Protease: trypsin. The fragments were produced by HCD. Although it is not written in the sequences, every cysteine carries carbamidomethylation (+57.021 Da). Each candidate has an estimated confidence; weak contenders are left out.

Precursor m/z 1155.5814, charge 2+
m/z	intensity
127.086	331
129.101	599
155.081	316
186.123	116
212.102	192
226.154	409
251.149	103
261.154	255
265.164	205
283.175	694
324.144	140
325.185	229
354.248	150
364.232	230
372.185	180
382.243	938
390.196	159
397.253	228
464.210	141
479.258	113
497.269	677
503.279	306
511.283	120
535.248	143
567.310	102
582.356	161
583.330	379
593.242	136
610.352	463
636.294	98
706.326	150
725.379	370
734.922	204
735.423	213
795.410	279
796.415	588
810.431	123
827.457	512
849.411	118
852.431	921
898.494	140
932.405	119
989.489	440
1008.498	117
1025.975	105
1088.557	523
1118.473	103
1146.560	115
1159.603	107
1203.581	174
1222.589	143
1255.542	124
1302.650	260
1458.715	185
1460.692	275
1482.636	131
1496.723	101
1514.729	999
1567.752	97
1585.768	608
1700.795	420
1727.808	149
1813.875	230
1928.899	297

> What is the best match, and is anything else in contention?
GPKVDIDAPDVDVHGPDWHLK
Assignment confidence: high

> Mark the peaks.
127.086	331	a2+
129.101	599	y1-H2O+
155.081	316	b2+
186.123	116	n/a
212.102	192	n/a
226.154	409	internal PK
251.149	103	internal HL
261.154	255	n/a
265.164	205	b3-H2O+
283.175	694	b3+
324.144	140	internal WH
325.185	229	n/a
354.248	150	a4+
364.232	230	b4-H2O+
372.185	180	n/a
382.243	938	b4+
390.196	159	n/a
397.253	228	y3+
464.210	141	n/a
479.258	113	b5-H2O+
497.269	677	b5+
503.279	306	n/a
511.283	120	n/a
535.248	143	n/a
567.310	102	n/a
582.356	161	a6+
583.330	379	y4+
593.242	136	n/a
610.352	463	b6+
636.294	98	n/a
706.326	150	n/a
725.379	370	b7+
734.922	204	n/a
735.423	213	n/a
795.410	279	y6+
796.415	588	b8+
810.431	123	n/a
827.457	512	n/a
849.411	118	n/a
852.431	921	y7+
898.494	140	n/a
932.405	119	n/a
989.489	440	y8+
1008.498	117	b10+
1025.975	105	b19++
1088.557	523	y9+
1118.473	103	n/a
1146.560	115	precursor-H2O++
1159.603	107	n/a
1203.581	174	y10+
1222.589	143	b12+
1255.542	124	n/a
1302.650	260	y11+
1458.715	185	b14+
1460.692	275	n/a
1482.636	131	n/a
1496.723	101	y13-H2O+
1514.729	999	y13+
1567.752	97	y14-H2O+
1585.768	608	y14+
1700.795	420	y15+
1727.808	149	b17+
1813.875	230	y16+
1928.899	297	y17+

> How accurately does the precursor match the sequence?
We calculate m/z 1155.5793, so the error is +1.8 ppm.